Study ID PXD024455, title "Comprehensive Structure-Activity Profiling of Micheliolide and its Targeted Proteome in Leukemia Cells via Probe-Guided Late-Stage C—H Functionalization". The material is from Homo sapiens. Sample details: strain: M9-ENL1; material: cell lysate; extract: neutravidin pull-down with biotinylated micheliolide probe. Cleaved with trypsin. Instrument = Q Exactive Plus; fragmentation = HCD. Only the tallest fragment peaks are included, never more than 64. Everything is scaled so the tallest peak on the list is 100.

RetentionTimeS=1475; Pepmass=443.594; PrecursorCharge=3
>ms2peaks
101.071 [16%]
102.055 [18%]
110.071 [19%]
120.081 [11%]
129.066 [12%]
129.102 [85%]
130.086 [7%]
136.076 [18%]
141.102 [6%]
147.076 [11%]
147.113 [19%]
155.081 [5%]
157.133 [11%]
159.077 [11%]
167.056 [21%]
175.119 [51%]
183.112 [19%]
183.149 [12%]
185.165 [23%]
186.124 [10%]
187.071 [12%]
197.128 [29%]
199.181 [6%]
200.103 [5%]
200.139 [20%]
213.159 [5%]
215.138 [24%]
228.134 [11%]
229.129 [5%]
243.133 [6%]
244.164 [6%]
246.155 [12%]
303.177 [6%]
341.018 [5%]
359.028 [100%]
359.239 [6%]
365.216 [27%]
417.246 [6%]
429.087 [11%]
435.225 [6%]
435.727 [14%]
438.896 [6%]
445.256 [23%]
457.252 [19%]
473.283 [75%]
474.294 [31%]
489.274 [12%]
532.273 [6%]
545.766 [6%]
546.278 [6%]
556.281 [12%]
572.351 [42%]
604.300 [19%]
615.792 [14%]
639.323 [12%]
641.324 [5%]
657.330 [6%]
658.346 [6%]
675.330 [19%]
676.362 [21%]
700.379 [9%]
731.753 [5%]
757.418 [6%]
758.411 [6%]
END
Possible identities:
1. TKKADNVVNIAR - 0.99
PTMs: none
Chemical formula: C56H101N19O18
Calculated monoisotopic mass: 1327.7572 Da
Matched intensity: 19%
Backbone bonds with an ion: 6 of 11
Measured neutral mass: 1327.760 Da
Labelled peaks: y1 at 175.119, y2-NH3 at 229.129, y2 at 246.155, y3 at 359.239, y4 at 473.283, y5 at 572.351, b6-NH3 at 641.324, b6 at 658.346, b7 at 757.418